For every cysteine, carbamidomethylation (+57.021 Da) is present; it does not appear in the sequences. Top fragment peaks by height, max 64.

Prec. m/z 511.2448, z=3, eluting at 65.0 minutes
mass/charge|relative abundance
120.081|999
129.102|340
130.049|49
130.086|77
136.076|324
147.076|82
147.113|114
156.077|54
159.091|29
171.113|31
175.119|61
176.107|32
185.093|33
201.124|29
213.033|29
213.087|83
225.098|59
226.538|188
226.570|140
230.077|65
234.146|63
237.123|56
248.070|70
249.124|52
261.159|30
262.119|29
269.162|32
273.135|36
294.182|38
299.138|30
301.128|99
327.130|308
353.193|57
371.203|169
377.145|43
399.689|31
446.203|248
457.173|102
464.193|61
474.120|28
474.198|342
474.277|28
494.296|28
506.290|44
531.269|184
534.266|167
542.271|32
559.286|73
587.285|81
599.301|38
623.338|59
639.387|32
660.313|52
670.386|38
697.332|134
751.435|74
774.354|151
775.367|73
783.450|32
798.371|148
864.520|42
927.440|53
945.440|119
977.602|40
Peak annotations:
147.113 → y1 +K
234.146 → y2 +S
371.203 → y3 +H
534.266 → y4 +Y
697.332 → y5 +Y
798.371 → y6 +T
399.689 → y6(2+)
945.440 → y7 +F
660.313 → y10(2+) +NFI
213.087 → b2 +PD
327.130 → b3 +N
474.198 → b4 +F
587.285 → b5 +I
129.102 → y1-H2O
130.086 → y1-NH3
353.193 → y3-H2O
927.440 → y7-H2O
457.173 → b4-NH3
185.093 → a2
299.138 → a3
446.203 → a4
559.286 → a5
225.098 → internal HS
230.077 → internal DN
249.124 → internal FT
261.159 → internal FI
262.119 → internal NF
273.135 → internal YH-CO
301.128 → internal YH
377.145 → internal DNF
464.193 → internal YYH
120.081 → imm F
136.076 → imm Y
Peptide call: PDNFIFTYYHSK
Match probability: 0.99
Modified residues: none
Monoisotopic mass: 1530.7143 Da
Intensity explained: 71%
Cleavages seen: 10 of 11
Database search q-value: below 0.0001
Protein match: ABC-type dipeptide transport system, periplasmic component (Ferpe_0761, H9UBI5)
Protein positions: 507-518
Taxon: Fervidobacterium pennivorans
Neutral mass: 1530.713 Da
Peptide ends: one end was not made by the enzyme

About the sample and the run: Species sampled: Fervidobacterium pennivorans DSM 9078. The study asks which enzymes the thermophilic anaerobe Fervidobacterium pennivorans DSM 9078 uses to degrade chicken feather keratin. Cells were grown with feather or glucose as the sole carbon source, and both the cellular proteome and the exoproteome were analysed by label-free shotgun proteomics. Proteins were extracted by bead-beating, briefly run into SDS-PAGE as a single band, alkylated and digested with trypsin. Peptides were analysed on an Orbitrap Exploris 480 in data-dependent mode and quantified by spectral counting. Recorded for this sample: strain: DSM 9078; genome: CP003260. Proteins were digested with trypsin. For these measurements the instrument was Orbitrap Exploris 480.